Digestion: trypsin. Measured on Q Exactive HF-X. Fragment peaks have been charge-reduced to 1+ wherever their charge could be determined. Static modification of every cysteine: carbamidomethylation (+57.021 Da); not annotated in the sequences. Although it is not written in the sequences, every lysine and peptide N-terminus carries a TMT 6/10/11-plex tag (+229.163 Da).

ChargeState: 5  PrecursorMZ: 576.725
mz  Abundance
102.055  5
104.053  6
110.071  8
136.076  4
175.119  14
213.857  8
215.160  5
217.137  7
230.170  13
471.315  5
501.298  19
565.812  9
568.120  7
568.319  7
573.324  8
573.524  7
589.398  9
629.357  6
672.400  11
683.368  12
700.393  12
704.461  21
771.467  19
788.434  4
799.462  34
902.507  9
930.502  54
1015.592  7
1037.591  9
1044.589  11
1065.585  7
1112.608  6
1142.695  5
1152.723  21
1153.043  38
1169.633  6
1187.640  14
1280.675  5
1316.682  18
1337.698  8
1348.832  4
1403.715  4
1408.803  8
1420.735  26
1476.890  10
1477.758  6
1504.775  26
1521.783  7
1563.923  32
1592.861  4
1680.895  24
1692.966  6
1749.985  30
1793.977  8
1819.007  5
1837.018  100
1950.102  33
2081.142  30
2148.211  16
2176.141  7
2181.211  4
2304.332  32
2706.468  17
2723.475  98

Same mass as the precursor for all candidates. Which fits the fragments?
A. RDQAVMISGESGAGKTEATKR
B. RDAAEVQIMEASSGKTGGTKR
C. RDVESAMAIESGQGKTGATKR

Answer: A, RDQAVMISGESGAGKTEATKR. Series b and y, matched ions: 21 for A, 4 for B and 5 for C.

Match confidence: 0.99
Peak labels:
- immonium E, 102.055
- immonium M, 104.053
- y(1), 175.119
- tag ion, 230.170
- b(2), 501.298
- b(8) 2+, 565.812
- precursor-NH3 5+, 573.324
- precursor-NH3 5+ isotope, 573.524
- b(3), 629.357
- a(4), 672.400
- b(4)-NH3, 683.368
- b(4), 700.393
- y(4), 704.461
- a(5), 771.467
- b(5), 799.462
- b(20) 3+, 902.507
- b(6), 930.502
- b(8)-H2O, 1112.608
- b(9)-H2O, 1169.633
- b(9), 1187.640
- b(10), 1316.682
- y(8), 1348.832
- b(11), 1403.715
- y(10), 1476.890
- y(11), 1563.923
- y(12), 1692.966
- y(13), 1749.985
- y(14)-H2O, 1819.007
- y(14), 1837.018
- y(15), 1950.102
- y(16), 2081.142
- b(17), 2176.141